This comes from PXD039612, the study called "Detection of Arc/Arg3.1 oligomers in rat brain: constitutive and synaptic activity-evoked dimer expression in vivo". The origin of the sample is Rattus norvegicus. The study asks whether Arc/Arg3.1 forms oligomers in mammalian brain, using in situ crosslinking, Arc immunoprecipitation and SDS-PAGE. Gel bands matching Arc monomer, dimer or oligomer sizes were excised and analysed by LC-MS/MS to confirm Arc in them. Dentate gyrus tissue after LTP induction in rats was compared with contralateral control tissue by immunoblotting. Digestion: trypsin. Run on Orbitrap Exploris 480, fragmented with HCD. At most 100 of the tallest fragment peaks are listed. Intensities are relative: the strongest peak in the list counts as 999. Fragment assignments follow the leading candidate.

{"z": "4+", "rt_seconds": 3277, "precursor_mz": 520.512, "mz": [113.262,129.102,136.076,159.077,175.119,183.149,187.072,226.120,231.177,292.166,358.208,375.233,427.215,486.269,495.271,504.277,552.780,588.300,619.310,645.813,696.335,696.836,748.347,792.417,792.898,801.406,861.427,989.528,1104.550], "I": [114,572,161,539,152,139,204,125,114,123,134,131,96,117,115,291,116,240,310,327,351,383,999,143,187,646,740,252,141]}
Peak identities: 175.119 -> y1 | 375.233 -> y3 | 504.277 -> y4 | 619.310 -> y5 | 748.347 -> y6 | 861.427 -> y7 | 989.528 -> y8 | 495.271 -> y8(2+) | 1104.550 -> y9 | 552.780 -> y9(2+) | 588.300 -> y10(2+) | 645.813 -> y11(2+) | 696.335 -> y12(2+) | 801.406 -> y14(2+) | 187.072 -> b2 | 358.208 -> y3-17 | 486.269 -> y4-18 | 792.898 -> y14-17(2+) | 159.077 -> a2 | 292.166 -> int(YK) | 136.076 -> Imm-Y | 696.836 -> y12(2+) M+1
What it could be: {"DAYKPITDADKIEDEVTR": "confident"}
PTMs: none; Matched intensity: 84%; Backbone bonds with an ion: 13 of 17